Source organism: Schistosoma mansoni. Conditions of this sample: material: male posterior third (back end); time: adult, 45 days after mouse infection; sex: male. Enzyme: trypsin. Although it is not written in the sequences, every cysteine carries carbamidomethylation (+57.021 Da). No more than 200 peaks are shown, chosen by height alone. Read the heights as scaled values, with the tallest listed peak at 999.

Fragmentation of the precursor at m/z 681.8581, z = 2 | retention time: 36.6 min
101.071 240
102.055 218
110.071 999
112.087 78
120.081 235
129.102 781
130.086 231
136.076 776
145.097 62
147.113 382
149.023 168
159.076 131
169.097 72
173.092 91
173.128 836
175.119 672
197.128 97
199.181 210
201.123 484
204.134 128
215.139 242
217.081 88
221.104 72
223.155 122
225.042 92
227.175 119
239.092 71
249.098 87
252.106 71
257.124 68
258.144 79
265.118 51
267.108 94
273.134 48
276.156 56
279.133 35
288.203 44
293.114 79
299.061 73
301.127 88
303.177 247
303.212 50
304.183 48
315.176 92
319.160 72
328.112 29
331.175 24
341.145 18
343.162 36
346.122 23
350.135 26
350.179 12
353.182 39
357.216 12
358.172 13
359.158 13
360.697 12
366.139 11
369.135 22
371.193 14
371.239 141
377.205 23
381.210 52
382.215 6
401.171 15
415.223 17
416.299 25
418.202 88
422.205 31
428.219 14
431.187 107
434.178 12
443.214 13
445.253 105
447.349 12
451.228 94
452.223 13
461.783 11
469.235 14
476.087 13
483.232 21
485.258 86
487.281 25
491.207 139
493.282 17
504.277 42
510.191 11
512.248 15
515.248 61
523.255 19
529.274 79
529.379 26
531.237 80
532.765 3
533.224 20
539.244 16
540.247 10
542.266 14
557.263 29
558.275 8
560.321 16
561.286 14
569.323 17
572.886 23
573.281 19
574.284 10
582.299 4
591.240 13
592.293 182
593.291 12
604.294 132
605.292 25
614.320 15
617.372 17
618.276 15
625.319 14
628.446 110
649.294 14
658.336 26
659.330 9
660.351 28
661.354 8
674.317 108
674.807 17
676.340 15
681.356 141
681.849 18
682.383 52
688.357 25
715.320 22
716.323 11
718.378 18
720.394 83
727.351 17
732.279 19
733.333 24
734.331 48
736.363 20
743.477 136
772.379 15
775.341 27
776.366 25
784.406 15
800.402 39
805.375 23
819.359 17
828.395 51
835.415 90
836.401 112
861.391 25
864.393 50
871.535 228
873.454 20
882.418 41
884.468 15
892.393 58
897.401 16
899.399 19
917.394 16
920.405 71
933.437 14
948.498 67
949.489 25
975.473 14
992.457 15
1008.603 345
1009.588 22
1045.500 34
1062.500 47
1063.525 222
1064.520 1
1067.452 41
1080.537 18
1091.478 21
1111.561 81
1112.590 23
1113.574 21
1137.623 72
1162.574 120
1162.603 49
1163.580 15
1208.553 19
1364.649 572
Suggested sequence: SIVDLDKSQTEK [99%]
PTMs: none | Calculated mass: 1361.7038 Da | Cleavages seen: 9 of 11 | From protein: SBF2 domain-containing protein (A0A3Q0KMZ7) | Residues: 132-143 | Organism: Schistosoma mansoni
What each peak is: imm. Q 101.07 | imm. E 102.06 | y1-H2O 129.10 | y1-NH3 130.09 | y1 147.11 | a2 173.13 | b2 201.12 | y2-H2O 258.14 | y2 276.16 | int(QTE-H2O) 341.15 | int(QTE) 359.16 | y6^2 360.70 | y3 377.21 | b4 415.22 | int(VDLD) 443.21 | y5 592.29 | y5 13C 593.29 | b6-H2O 625.32 | y6 720.39 | y7 835.42 | y8 948.50 | y9 1063.53 | y9 13C 1064.52 | y10 1162.60
Apparently also in the isolation window: LIEHQDVIIKR (2+, m/z 682.41): y1 175.12 | b2 227.18 | y2 303.21 | y3 416.30 | y4 529.38 | y5 628.45 | b6 736.36 | y6 743.48 | y7 871.54